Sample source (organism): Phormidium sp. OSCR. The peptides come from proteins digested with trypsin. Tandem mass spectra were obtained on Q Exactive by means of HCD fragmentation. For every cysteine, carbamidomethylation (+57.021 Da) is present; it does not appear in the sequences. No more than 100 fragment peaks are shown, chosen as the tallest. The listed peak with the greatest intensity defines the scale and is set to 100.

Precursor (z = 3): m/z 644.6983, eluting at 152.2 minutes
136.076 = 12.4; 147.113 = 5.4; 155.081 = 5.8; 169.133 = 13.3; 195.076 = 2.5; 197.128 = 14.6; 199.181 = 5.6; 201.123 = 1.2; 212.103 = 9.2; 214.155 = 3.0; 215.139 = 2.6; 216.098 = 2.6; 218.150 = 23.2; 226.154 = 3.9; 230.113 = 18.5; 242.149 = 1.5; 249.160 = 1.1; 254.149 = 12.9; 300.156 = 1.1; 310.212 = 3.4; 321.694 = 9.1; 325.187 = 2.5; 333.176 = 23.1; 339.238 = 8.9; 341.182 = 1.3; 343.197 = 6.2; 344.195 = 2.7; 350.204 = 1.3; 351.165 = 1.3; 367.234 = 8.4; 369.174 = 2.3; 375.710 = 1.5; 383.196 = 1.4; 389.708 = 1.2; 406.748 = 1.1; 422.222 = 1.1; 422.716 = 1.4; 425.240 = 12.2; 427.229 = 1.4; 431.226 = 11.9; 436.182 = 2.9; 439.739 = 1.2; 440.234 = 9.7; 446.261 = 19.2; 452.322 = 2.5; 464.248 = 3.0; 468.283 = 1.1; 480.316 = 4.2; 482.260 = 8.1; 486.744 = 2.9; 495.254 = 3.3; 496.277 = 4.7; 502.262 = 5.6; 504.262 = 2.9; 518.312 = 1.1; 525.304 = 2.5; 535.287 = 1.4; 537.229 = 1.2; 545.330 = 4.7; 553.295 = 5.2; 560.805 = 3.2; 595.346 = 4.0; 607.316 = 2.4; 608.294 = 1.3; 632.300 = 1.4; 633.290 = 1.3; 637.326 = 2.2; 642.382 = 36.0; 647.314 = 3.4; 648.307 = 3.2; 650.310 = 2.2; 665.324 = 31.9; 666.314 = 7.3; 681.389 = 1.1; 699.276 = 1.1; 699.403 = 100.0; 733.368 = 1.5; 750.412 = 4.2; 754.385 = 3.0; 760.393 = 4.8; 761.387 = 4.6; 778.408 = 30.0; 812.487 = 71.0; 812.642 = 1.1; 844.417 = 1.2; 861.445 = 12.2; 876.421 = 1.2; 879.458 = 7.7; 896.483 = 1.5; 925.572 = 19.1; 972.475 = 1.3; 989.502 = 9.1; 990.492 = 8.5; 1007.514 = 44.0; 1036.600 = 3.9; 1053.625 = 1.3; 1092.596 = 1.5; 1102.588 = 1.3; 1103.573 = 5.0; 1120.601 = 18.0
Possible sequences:
* KTNTGYITQIIGPVIDAK (near certain)
PTMs: none
Explained intensity: 87%
Bond coverage: 14 of 17
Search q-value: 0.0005
Ion assignments: 136.076: Imm-Y | 147.113: y1 | 155.081: internal GP | 169.133: internal PV-28 | 197.128: internal PV | 201.123: y2-17 | 212.103: internal TQ-18 | 214.155: internal QI-28 | 215.139: internal IT | 216.098: internal TN | 218.150: y2 | 230.113: internal TQ | 242.149: internal QI | 254.149: internal GPV | 300.156: internal IDA | 310.212: internal PVI | 321.694: y6^2 | 325.187: internal ITQ-18 | 333.176: y3 | 343.197: internal ITQ | 344.195: b3 | 350.204: y7^2 | 367.234: internal IGPV | 389.708: b7^2 | 406.748: y8^2 | 425.240: internal PVID | 427.229: b4-18 | 431.226: b8-18^2 | 436.182: internal NTGY | 440.234: b8^2 | 446.261: y4 | 495.254: b9-18^2 | 496.277: internal PVIDA | 502.262: b5 | 504.262: b9^2 | 518.312: y10-18^2 | 545.330: y5 | 560.805: b10^2 | 637.326: a6 | 642.382: y6 | 647.314: b6-18 | 665.324: b6 | 681.389: y7-18 | 699.403: y7 | 750.412: a7 | 760.393: b7-18 | 761.387: b7-17 | 778.408: b7 | 812.487: y8 | 861.445: b8-18 | 879.458: b8 | 925.572: y9 | 989.502: b9-18 | 990.492: b9-17 | 1007.514: b9 | 1036.600: y10-17 | 1053.625: y10 | 1102.588: b10-18 | 1103.573: b10-17 | 1120.601: b10